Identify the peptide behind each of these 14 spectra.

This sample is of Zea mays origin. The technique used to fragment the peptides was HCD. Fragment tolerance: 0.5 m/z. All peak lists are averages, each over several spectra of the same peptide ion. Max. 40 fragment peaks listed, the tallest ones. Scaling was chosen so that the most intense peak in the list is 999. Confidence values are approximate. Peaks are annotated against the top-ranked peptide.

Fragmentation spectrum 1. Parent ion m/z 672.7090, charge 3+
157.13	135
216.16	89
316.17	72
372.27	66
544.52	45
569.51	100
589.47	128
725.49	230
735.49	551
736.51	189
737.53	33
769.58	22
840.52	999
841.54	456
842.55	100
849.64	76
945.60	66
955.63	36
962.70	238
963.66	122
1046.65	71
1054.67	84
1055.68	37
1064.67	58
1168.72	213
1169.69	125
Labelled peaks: 735.49 y6+, 962.70 y8+, 569.51 b5+, 725.49 b7+, 840.52 b8+, 1054.67 b10+, 1168.72 b11+, 372.27 y3-NH3+, 945.60 y8-NH3+, 1046.65 y9-NH3+, 736.51 y6+ M+1, 841.54 b8+ M+1, 963.66 y8+ M+1, 1055.68 b10+ M+1, 1169.69 b11+ M+1
Proposed peptide: RLEIGGVDLTNLFAQELK
Confidence in the match: 90%
Alternative assignments: nothing close

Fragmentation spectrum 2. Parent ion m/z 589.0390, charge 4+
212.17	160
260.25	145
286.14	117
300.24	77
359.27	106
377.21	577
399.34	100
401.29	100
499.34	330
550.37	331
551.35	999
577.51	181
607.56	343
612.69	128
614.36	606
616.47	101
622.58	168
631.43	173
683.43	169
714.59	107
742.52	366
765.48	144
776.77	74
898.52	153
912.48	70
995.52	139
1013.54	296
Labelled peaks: 551.35 y5+, 898.52 y8+, 1013.54 y9+, 499.34 b4+, 614.36 b5+, 742.52 b6+, 550.37 b9++, 765.48 y7-H2O+, 995.52 y9-H2O+, 776.77 b14-H2O++
Proposed peptide: RQVDDKPPYAAVDDTMTTTTK
Confidence in the match: 90%
Alternative assignments: nothing close

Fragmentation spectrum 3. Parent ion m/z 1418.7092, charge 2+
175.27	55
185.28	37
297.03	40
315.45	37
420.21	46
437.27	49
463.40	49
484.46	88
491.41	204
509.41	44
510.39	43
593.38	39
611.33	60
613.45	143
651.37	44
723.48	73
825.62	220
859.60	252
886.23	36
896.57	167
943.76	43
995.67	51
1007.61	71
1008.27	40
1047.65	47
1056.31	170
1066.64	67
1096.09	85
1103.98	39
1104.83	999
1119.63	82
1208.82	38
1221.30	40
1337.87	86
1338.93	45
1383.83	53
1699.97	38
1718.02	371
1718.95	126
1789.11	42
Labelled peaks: 175.27 y1+, 484.46 y4+, 613.45 y5+, 825.62 y7+, 896.57 y8+, 995.67 y9+, 1066.64 y10+, 1208.82 y12+, 1337.87 y13+, 1718.02 y17+, 859.60 y17++, 1789.11 y18+, 1007.61 y20++, 1056.31 y21++, 1104.83 y22++, 315.45 b4+, 1119.63 b13+, 611.33 b8-H2O+, 1338.93 y13+ M+1, 1718.95 y17+ M+1
Proposed peptide: TAAAAAGDPPPQAPPADEAAAVAPDEPVLR
Confidence in the match: 99%
Alternative assignments: nothing close

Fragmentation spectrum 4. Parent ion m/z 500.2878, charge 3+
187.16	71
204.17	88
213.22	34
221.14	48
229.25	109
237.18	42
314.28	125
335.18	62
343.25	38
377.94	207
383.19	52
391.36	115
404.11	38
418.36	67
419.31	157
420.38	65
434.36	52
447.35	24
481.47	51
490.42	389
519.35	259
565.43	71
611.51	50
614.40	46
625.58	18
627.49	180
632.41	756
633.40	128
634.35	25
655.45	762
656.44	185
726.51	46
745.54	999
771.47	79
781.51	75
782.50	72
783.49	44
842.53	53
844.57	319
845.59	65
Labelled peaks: 632.41 y6+, 745.54 y7+, 844.57 y8+, 419.31 b3+, 655.45 b5+, 377.94 b6++, 434.36 b7++, 627.49 b11++, 229.25 y2-NH3+, 614.40 y6-H2O+, 391.36 a3+, 490.42 a4+, 633.40 y6+ M+1, 656.44 b5+ M+1, 845.59 y8+ M+1
Proposed peptide: RYVVHVLDATVAR
Confidence in the match: 90%
Alternative assignments: nothing close

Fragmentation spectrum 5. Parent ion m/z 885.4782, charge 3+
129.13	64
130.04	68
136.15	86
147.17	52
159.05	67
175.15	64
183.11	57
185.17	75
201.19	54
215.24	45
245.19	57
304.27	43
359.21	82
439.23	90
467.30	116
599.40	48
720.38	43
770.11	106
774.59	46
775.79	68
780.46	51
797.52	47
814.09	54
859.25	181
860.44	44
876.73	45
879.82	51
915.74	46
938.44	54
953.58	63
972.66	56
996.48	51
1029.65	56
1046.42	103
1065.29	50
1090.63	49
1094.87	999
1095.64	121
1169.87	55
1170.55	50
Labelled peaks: 175.15 y1+, 304.27 y2+, 953.58 y8+, 1090.63 y9+, 859.25 y15++, 915.74 y16++, 972.66 y17++, 1046.42 y18++, 1094.87 y19++, 467.30 b4+, 938.44 b8+, 439.23 a4+
Proposed peptide: TDLHPFNIPAFVLVHPVAPREER
Confidence in the match: 90%
Alternative assignments: nothing close

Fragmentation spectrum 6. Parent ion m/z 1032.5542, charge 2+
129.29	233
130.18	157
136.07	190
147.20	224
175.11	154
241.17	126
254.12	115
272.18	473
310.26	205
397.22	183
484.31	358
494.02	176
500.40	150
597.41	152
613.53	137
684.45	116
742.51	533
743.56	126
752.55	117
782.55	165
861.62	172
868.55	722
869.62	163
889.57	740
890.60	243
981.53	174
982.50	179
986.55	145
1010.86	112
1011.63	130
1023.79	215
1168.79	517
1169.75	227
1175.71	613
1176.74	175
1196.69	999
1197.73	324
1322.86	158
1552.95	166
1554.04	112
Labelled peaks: 147.20 y1+, 310.26 y2+, 397.22 y3+, 484.31 y4+, 597.41 y5+, 684.45 y6+, 868.55 y8+, 981.53 y9+, 1175.71 y11+, 1322.86 y12+, 500.40 b4+, 613.53 b5+, 742.51 b6+, 889.57 b7+, 986.55 b8+, 1196.69 b10+, 241.17 b2-NH3+, 861.62 a7+, 1168.79 a10+, 1552.95 a14+, 1023.79 p-H2O++, 136.07 immonium Y, 743.56 b6+ M+1, 869.62 y8+ M+1, 890.60 b7+ M+1, 1176.74 y11+ M+1, 1197.73 b10+ M+1
Proposed peptide: TRLEIEFPPLPSSISSYK
Confidence in the match: 99%
Alternative assignments: nothing close

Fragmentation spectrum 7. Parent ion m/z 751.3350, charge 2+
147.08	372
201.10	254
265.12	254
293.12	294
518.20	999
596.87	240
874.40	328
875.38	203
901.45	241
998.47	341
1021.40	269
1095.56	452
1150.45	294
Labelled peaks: 147.08 y1+, 518.20 y4+, 874.40 y7+, 1021.40 y8+, 1150.45 y9+, 875.38 y7+ M+1
Proposed peptide: STYEM[Oxidation]NEIAWNK
Confidence in the match: 90%
Alternative assignments: nothing close

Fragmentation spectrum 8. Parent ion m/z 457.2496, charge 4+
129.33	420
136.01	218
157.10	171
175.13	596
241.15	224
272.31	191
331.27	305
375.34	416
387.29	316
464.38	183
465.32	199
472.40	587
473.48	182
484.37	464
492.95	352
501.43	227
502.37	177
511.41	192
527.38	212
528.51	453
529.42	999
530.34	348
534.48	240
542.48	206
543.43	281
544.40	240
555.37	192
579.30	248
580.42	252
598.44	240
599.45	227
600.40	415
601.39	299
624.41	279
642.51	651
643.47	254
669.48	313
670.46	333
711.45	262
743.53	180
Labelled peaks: 175.13 y1+, 375.34 y3+, 472.40 y4+, 529.42 y5+, 642.51 y6+, 743.53 y7+, 543.43 y10++, 387.29 b3+, 484.37 b4+, 492.95 b8++, 542.48 b9++, 157.10 y1-H2O+, 511.41 y5-H2O+, 711.45 y13-H2O++, 241.15 b2-NH3+, 473.48 y4+ M+1, 530.34 y5+ M+1, 643.47 y6+ M+1
Proposed peptide: TREPKEENVTLGPTVR
Confidence in the match: 99%
Alternative assignments: nothing close

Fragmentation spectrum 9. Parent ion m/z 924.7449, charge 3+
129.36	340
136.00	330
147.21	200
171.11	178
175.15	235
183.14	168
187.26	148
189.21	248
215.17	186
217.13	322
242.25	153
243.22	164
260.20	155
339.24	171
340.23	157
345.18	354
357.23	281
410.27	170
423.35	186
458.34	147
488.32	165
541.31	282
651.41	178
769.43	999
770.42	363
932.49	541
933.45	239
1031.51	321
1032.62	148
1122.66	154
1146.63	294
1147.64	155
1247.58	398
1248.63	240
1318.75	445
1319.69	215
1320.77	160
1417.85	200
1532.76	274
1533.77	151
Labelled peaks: 147.21 y1+, 541.31 y5+, 769.43 y7+, 932.49 y8+, 1031.51 y9+, 1146.63 y10+, 1247.58 y11+, 1318.75 y12+, 1417.85 y13+, 1532.76 y14+, 217.13 b2+, 345.18 b3+, 458.34 b4+, 189.21 a2+, 136.00 immonium Y, 770.42 y7+ M+1, 933.45 y8+ M+1, 1032.62 y9+ M+1, 1147.64 y10+ M+1, 1248.63 y11+ M+1, 1319.69 y12+ M+1, 1533.77 y14+ M+1
Proposed peptide: SEQLDMYMQ[Deamidated]LDVATDVYPMHAGEK
Confidence in the match: 98%
Alternative assignments: nothing close

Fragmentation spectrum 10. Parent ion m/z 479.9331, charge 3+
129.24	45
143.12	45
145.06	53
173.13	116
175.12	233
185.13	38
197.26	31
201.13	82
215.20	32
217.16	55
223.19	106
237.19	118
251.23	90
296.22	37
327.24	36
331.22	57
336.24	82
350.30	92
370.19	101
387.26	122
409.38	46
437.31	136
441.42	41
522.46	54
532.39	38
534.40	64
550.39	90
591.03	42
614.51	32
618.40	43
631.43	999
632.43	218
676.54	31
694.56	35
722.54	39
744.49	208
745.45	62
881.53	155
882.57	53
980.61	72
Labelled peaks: 175.12 y1+, 387.26 y3+, 534.40 y4+, 631.43 y5+, 744.49 y6+, 881.53 y7+, 441.42 y7++, 980.61 y8+, 591.03 y10++, 145.06 b2+, 694.56 b7+, 370.19 y3-NH3+, 331.22 a4+, 745.45 y6+ M+1, 882.57 y7+ M+1
Proposed peptide: SGLTVVHIPFPDR
Confidence in the match: 99%
Alternative assignments: nothing close

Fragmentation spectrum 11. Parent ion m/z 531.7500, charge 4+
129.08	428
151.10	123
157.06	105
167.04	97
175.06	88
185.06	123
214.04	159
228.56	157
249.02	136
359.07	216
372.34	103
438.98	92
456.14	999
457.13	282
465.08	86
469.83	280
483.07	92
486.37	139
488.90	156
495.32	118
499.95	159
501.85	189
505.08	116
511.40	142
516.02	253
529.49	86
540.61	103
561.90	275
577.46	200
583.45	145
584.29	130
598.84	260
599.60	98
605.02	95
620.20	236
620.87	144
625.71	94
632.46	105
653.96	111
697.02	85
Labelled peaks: 175.06 y1+, 456.14 y4+, 501.85 y9++, 249.02 b2+, 505.08 b9++, 561.90 b10++, 653.96 b12++, 157.06 y1-H2O+, 359.07 y3+ or b3-H2O+, 457.13 y4+ M+1
Proposed peptide: TM[Oxidation]QGPHHGM[Oxidation]LPSSM[Oxidation]KPPSR
Confidence in the match: 99%
Alternative assignments: nothing close

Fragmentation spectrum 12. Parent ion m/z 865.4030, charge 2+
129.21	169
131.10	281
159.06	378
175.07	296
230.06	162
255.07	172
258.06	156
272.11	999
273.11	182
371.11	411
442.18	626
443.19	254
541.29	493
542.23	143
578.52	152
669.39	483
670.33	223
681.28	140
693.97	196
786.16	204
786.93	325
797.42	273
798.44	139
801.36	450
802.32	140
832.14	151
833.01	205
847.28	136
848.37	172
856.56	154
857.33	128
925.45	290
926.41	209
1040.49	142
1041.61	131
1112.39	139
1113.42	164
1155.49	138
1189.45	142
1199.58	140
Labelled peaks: 175.07 y1+, 272.11 y2+, 371.11 y3+, 442.18 y4+, 541.29 y5+, 669.39 y6+, 797.42 y7+, 925.45 y8+, 1040.49 y9+, 1155.49 y10+, 578.52 y10++, 159.06 b2+, 230.06 b3+, 1189.45 b11+, 255.07 y2-NH3+, 131.10 a2+, 856.56 p-H2O++, 443.19 y4+ M+1, 542.23 y5+ M+1, 670.33 y6+ M+1, 798.44 y7+ M+1, 926.41 y8+ M+1
Proposed peptide: SAADDDDDQKQVAVPR
Confidence in the match: 99%
Alternative assignments: nothing close

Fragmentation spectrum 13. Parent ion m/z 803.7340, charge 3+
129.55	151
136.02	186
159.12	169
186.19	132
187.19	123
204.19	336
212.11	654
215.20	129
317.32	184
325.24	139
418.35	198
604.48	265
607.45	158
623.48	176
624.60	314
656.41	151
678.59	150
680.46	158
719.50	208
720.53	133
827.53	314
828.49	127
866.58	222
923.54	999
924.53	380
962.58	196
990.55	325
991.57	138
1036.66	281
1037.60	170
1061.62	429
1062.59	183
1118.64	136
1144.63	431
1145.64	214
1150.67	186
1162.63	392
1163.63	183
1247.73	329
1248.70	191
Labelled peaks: 204.19 y2+, 317.32 y3+, 418.35 y4+, 604.48 y5+, 719.50 y6+, 866.58 y7+, 923.54 y8+, 1036.66 y9+, 1150.67 y10+, 1247.73 y11+, 624.60 y11++, 215.20 b2+, 623.48 b6+, 680.46 b7+, 827.53 b8+, 990.55 b9+, 1061.62 b10+, 1162.63 b11+, 186.19 y2-H2O+, 1144.63 b11-H2O+, 678.59 b13-H2O++, 962.58 y17++ or a9+, 136.02 immonium Y, 159.12 immonium W, 828.49 b8+ M+1, 924.53 y8+ M+1, 991.57 b9+ M+1, 1037.60 y9+ M+1, 1062.59 b10+ M+1, 1145.64 b11-H2O+ M+1, 1163.63 b11+ M+1, 1248.70 y11+ M+1
Proposed peptide: VDLSAHGFYATPNIGFDWTIGK
Confidence in the match: 99%
Alternative assignments: nothing close

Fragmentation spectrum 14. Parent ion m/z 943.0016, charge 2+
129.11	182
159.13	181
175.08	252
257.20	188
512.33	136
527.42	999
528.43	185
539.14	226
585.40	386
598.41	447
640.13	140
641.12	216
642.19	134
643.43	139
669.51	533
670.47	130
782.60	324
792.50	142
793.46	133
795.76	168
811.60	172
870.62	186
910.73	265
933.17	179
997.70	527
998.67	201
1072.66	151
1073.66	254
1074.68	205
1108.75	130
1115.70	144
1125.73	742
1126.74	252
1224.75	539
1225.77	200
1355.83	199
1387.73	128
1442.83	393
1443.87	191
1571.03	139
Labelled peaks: 175.08 y1+, 527.42 y5+, 598.41 y6+, 669.51 y7+, 782.60 y8+, 910.73 y9+, 997.70 y10+, 1125.73 y11+, 1224.75 y12+, 1355.83 y13+, 1442.83 y14+, 1571.03 y15+, 1108.75 y11-NH3+, 512.33 b5-H2O+, 643.43 b6-H2O+, 870.62 b8-H2O+, 159.13 a2+, 528.43 y5+ M+1, 670.47 y7+ M+1, 998.67 y10+ M+1, 1126.74 y11+ M+1, 1225.77 y12+ M+1, 1443.87 y14+ M+1
Proposed peptide: SVQQSMVQSQIAAPAALR
Confidence in the match: 99%
Alternative assignments: nothing close